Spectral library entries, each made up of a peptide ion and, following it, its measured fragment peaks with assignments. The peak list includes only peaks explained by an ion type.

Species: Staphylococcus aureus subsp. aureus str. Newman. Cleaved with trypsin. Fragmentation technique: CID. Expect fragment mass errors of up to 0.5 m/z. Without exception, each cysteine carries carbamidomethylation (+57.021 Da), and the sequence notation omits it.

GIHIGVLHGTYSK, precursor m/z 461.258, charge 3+
- 143.08:83 [a2]
- 171.08:56 [b2]
- 290.16:57 [b3-H2O]
- 308.18:84 [b3]
- 346.84:142 [y6++]
- 404.69:1000 [y11+++]
- 414.24:87 [b8++]
- 421.30:42 [b4]
- 481.24:165 [y9++ or y4-NH3]
- 537.95:387 [y10++]
- 555.32:171 [y5]
- 556.31:27 [y5 iso1]
- 577.32:36 [b6]
- 618.46:55 [b12++]
- 690.45:53 [b7]
- 692.43:56 [y6]
- 961.45:29 [y9]
Conf.: firm, 99%

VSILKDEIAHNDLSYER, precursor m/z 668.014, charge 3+
- 282.23:131 [b3-H2O]
- 517.45:431 [y8++]
- 552.69:110 [y9++]
- 554.16:453 [y4 or b10++]
- 568.47:232 [y14+++]
- 609.43:267 [y10++]
- 635.26:700 [y16+++]
- 638.52:125 [b6-H2O]
- 650.38:321 [y5-NH3]
- 651.49:98 [y5-NH3 iso1]
- 656.27:216 [b6]
- 731.58:712 [y12++]
- 782.44:239 [y6]
- 783.51:110 [y6 iso1]
- 785.52:102 [b7]
- 795.60:1000 [y13++]
- 852.20:754 [y14++]
- 896.46:520 [y7]
- 897.55:157 [y7 iso1]
- 908.72:420 [y15++]
- 969.70:228 [b9]
- 970.68:110 [b9 iso1]
- 1033.56:123 [y8]
Conf.: firm, 99%

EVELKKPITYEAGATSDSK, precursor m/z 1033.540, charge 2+
- 340.14:28 [b3-H2O]
- 358.21:37 [b3]
- 436.20:44 [y4]
- 471.28:27 [b4]
- 537.28:29 [y5]
- 665.46:43 [y7]
- 710.49:29 [b6-NH3]
- 727.48:66 [b6]
- 734.44:78 [y14++]
- 736.44:86 [y8]
- 798.72:33 [y15++]
- 855.12:159 [y16++]
- 865.46:37 [y9]
- 916.99:181 [b17++]
- 937.67:36 [b8]
- 969.47:97 [y18++]
- 1024.69:50 [prec-H2O++]
- 1129.59:127 [y11]
- 1130.52:36 [y11 iso1]
- 1312.82:42 [b11-H2O]
- 1321.62:44 [y13-H2O]
- 1339.71:1000 [y13]
- 1340.72:255 [y13 iso1]
- 1401.93:31 [b12]
- 1449.88:32 [y14-H2O]
- 1467.89:283 [y14]
- 1468.86:126 [y14 iso1]
- 1595.95:60 [y15]
- 1596.77:26 [y15 iso1]
- 1630.83:28 [b15]
- 1815.09:29 [b17-H2O]
- 1832.95:30 [b17]
Conf.: firm, 99%